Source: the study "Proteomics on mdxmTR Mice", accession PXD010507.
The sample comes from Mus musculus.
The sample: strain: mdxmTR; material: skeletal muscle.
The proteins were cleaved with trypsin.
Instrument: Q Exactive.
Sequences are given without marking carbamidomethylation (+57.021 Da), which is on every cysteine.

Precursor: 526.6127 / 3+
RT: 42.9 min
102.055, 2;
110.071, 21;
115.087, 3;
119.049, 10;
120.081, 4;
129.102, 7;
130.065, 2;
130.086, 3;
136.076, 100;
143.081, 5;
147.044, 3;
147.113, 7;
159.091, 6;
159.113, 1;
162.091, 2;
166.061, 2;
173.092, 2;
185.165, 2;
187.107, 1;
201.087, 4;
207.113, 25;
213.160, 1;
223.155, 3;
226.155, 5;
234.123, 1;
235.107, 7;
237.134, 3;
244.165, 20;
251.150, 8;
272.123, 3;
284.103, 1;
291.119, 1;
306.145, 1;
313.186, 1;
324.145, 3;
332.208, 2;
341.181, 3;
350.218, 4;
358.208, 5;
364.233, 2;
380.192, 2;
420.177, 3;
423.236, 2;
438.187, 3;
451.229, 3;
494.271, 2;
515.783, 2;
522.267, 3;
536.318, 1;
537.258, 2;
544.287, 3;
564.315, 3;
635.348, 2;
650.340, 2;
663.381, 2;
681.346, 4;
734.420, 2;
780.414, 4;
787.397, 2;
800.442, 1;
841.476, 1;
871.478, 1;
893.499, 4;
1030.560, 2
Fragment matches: {"147.113": "y1 +K", "244.165": "y2 +P", "358.208": "y3 +N", "544.287": "y4 +W", "681.346": "y5 +H", "780.414": "y6 +V", "893.499": "y7 +L", "1030.560": "y8 +H", "515.783": "y8^2+", "235.107": "b2 +YA", "306.145": "b3 +A", "129.102": "y1-18", "130.086": "y1-17", "226.155": "y2-18", "207.113": "a2", "115.087": "internal AA-28", "143.081": "internal AA", "173.092": "internal AE-28", "185.165": "internal LV-28", "201.087": "internal AE", "213.160": "internal LV", "223.155": "internal LH-28", "237.134": "internal VH", "251.150": "internal LH", "272.123": "internal AAE", "324.145": "internal HW", "350.218": "internal HLV", "364.233": "internal LHL", "380.192": "internal ELH", "438.187": "internal HWN", "451.229": "internal AELH", "537.258": "internal VHWN", "102.055": "E immonium", "110.071": "H immonium", "136.076": "Y immonium", "159.091": "W immonium"}
Top candidate: YAAELHLVHWNPK 0.99
Modified residues: none; Calculated monoisotopic mass: 1576.8150 Da; Error: +0.8 ppm; Intensity explained: 82%; Bond coverage: 10 of 12; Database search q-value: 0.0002; Protein: Carbonic anhydrase 3 (Ca3, P16015); Position in protein: 114-126; Organism: Mus musculus; Order not shown by the fragments: Y1-A2, E4-L5